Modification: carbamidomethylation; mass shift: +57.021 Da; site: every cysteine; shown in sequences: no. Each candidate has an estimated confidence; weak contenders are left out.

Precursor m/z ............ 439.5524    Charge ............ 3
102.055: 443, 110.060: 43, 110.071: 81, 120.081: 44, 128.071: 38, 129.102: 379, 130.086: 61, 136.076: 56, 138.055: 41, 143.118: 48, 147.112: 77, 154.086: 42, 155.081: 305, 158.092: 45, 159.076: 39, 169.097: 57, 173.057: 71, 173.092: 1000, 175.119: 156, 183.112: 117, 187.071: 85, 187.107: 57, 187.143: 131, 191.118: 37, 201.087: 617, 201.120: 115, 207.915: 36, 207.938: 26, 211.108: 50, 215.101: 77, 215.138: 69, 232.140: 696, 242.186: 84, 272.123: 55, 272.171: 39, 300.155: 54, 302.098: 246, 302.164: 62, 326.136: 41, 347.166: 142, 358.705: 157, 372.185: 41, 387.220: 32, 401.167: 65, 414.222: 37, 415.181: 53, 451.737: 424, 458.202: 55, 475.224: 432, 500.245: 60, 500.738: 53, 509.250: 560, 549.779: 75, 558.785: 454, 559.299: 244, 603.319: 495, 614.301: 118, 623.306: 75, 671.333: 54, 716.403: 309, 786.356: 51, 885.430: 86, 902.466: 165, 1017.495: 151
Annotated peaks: y1 +R = 175.119 | y2 +G = 232.140 | y3 +D = 347.166 | y4 +Q = 475.224 | y5 +K = 603.319 | y5²⁺ = 302.164 | y6 +L = 716.403 | y6²⁺ = 358.705 | y8 +GE = 902.466 | y8²⁺ = 451.737 | y9 +D = 1017.495 | y9²⁺ = 509.250 | y10²⁺ +V = 558.785 | y11²⁺ +E = 623.306 | b2 +AE = 201.087 | b3 +V = 300.155 | b4 +D = 415.181 | y1-NH3 = 158.092 | y4-NH3 = 458.202 | y7-H2O²⁺ = 414.222 | y9-H2O²⁺ = 500.245 | y9-NH3²⁺ = 500.738 | y10-H2O²⁺ = 549.779 | y11-H2O²⁺ = 614.301 | a2 = 173.092 | int(GE-CO) = 159.076 | int(DG) = 173.057 | int(GE) = 187.071 | int(VD-CO) = 187.107 | int(VD) = 215.101 | int(LK) = 242.186 | int(VDG) = 272.123 | int(DGE) = 302.098 | int(KQD) = 372.185 | int(EVDG) = 401.167 | Imm-E = 102.055
Best candidate: AEVDGELKQDGR - very strong, 99%
Elemental formula: C53H89N17O22 | Precursor error: -1.1 ppm | Backbone bonds with an ion: 10 of 11 | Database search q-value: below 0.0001 | Protein match: 5-oxopent-3-ene-1,2,5-tricarboxylate decarboxylase (RAM_08625, A0A9R0U772) | Taxon: Amycolatopsis mediterranei | Precursor neutral mass: 1315.635 Da | Order taken from the database: G5-E6

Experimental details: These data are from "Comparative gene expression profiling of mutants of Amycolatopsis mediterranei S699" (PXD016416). Sample source (organism): Amycolatopsis mediterranei S699. The sample: material: cells. Protein digestion was performed with trypsin. Instrument for these spectra: Q Exactive.